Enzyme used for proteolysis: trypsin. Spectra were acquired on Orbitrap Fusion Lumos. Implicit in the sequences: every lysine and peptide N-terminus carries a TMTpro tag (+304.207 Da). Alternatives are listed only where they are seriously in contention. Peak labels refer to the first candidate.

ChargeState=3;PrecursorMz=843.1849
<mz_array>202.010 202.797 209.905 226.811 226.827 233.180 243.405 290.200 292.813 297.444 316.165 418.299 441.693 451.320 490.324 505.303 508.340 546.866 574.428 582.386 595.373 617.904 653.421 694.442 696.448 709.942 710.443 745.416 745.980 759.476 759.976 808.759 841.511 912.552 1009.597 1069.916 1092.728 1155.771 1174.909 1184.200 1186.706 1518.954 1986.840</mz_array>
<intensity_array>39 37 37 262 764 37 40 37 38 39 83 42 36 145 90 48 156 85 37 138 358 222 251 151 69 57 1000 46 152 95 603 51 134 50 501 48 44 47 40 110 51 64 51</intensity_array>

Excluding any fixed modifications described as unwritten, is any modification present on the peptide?
None to report.

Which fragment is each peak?
y1 451.320, y2 508.340, y3 595.373, y4 694.442, y5 841.511, y6 912.552, y7 1009.597, y7++ 505.303, b3++ 490.324, b4 1092.728, b4++ 546.866, b5++ 582.386, b6++ 617.904, b7++ 653.421, b8++ 710.443, b9 1518.954, b9++ 759.976, int. PAF 316.165

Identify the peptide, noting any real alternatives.
EIKIAAANVPAFVSGK, 98%

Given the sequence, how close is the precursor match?
Calc. m/z 843.1858, error -1.1 ppm.